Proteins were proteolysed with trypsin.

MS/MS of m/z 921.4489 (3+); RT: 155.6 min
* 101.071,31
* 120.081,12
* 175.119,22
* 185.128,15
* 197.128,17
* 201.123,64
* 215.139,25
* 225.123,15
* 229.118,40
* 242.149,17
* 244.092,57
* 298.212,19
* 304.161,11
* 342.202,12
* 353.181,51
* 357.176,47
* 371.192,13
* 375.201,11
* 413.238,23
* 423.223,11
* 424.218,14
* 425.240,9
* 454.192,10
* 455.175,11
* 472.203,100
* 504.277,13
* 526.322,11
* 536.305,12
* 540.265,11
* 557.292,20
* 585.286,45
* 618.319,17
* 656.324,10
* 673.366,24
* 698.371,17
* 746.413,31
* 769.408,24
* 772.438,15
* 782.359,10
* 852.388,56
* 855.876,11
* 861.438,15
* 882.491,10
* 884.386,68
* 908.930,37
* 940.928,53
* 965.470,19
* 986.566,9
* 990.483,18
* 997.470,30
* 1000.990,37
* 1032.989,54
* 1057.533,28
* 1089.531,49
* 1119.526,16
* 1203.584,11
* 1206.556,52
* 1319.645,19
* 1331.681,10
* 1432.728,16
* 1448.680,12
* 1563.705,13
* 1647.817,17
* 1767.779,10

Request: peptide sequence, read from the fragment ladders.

The neutral mass of the precursor (m/z 921.4489, 3+) is 2761.325 Da.

Stepping through the y ions from the C-terminus, beginning from water plus a proton (19.018):
y1 175.119: +156.101 = R
y2 304.161: +129.042 = E
y4 504.277: +200.116 = maybe L/I + S, or T + V; order not shown
y5 618.319: +114.042 = N
y6 746.413: +128.094 = K
y7 861.438: +115.025 = D
y8 990.483: +129.045 = E
y9 1119.526: +129.043 = E
y10 1206.556: +87.030 = S
y11 1319.645: +113.089 = L/I
y12 1448.680: +129.035 = E
y13 1563.705: +115.025 = D
y15 1767.779: +204.074 = maybe F + G, or G + M(+15.99); order not shown
From the end of the y ladder to the whole peptide (MH+): 994.55 = a gap of unknown composition

Series: b; read from: N-terminus; start: a proton (1.007):
b2 229.118: +228.111 = maybe D + L/I, or E + V, or M + P; order not shown
b3 357.176: +128.058 = Q
b4 472.203: +115.027 = D
b5 585.286: +113.083 = L/I
b6 698.371: +113.085 = L/I
b7 769.408: +71.037 = A
b8 882.491: +113.083 = L/I

From b 882.491, y 1767.779 and the neutral mass: 113.07 = L/I

The steps fix <gap 228.111>QDLLALL<gap 204.074>DELSEEDKN<gap 200.116>ER, where a mass stands for residues that they leave open. Each L may be isoleucine.

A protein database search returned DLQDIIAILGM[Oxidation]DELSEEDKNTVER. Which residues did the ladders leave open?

228.111 = DL (calculated 228.111)
204.074 = GM[Oxidation] (calculated 204.057)
200.116 = TV (calculated 200.116)
Peptide mass: 2761.333 Da (calculated).

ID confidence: 99%
Peak assignments:
- y1+, 175.119
- y2+, 304.161
- y4+, 504.277
- y5+, 618.319
- y6+, 746.413
- y7+, 861.438
- y8+, 990.483
- y9+, 1119.526
- y10+, 1206.556
- y11+, 1319.645
- y12+, 1448.680
- y13+, 1563.705
- y13++, 782.359
- y14++, 855.876
- y15+, 1767.779
- y15++, 884.386
- y16++, 940.928
- y17++, 997.470
- y18++, 1032.989
- y19++, 1089.531
- y21++, 1203.584
- b2+, 229.118
- b3+, 357.176
- b4+, 472.203
- b5+, 585.286
- b6+, 698.371
- b7+, 769.408
- b8+, 882.491
- y15-CH4SO++, 852.388
- y16-CH4SO++, 908.930
- y17-CH4SO++, 965.470
- y18-CH4SO++, 1000.990
- y19-CH4SO++, 1057.533
- b4-H2O+, 454.192
- b4-NH3+, 455.175
- a2+, 201.123
- a5+, 557.292
- internal IA, 185.128
- internal LQ, 242.149
- internal QD, 244.092
- internal IIA, 298.212
- internal DII, 342.202
- internal DIIA, 413.238
- imm. Q, 101.071